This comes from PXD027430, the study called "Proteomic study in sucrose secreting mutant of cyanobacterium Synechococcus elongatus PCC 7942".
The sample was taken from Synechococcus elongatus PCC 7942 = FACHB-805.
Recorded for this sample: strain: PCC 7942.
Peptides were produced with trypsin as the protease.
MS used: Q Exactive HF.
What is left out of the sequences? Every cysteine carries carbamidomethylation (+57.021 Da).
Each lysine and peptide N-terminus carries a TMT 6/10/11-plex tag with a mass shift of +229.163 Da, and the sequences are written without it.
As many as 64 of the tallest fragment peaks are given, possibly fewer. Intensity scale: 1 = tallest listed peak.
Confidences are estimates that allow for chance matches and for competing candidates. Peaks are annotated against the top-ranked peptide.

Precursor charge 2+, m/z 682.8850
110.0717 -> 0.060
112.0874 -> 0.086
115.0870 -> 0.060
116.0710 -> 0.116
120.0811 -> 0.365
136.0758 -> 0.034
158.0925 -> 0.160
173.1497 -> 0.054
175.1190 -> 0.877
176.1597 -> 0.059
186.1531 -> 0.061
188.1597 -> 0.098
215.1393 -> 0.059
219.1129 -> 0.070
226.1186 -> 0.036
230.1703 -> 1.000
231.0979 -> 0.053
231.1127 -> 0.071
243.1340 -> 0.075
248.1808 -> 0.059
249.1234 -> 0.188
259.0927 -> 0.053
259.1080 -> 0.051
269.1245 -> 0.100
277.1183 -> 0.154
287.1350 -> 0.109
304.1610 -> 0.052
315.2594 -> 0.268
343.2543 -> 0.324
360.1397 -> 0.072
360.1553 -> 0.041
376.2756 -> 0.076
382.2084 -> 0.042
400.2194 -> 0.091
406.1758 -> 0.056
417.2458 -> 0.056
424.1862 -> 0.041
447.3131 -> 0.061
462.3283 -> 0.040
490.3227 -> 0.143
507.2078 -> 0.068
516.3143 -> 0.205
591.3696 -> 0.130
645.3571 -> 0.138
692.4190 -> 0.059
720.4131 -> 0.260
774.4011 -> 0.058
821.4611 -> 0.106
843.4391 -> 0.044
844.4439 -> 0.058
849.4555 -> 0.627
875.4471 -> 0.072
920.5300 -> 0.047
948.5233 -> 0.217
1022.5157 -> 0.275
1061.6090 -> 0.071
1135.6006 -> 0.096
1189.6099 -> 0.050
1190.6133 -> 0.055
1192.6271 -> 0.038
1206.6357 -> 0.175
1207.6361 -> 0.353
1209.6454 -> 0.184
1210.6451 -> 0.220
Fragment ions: {"175.12": "y1 +R", "304.16": "y2 +E", "417.25": "y3 +L", "516.31": "y4 +V", "645.36": "y5 +E", "774.40": "y6 +E", "875.45": "y7 +T", "1022.52": "y8 +F", "343.25": "b1 +L", "490.32": "b2 +F", "591.37": "b3 +T", "720.41": "b4 +E", "849.46": "b5 +E", "948.52": "b6 +V", "1061.61": "b7 +L", "158.09": "y1-NH3", "287.14": "y2-NH3", "400.22": "y3-NH3", "315.26": "a1", "462.33": "a2", "692.42": "a4", "821.46": "a5", "920.53": "a6", "215.14": "LE-CO internal", "231.10": "TE internal", "231.11": "FT-H2O internal", "243.13": "LE internal", "249.12": "FT internal", "259.09": "EE internal", "360.14": "TEE internal", "507.21": "FTEE internal", "112.09": "Imm-R-NH3", "120.08": "Imm-F", "230.17": "whole tag"}
Proposed peptides:
- LFTEEVLER (confident)
Chemical formula: C59[13C]4H102N13[15N]O19 | Precursor mass error: +0.3 ppm | Cleavages seen: 8 of 8 | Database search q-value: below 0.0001 | Precursor neutral mass: 1363.755 Da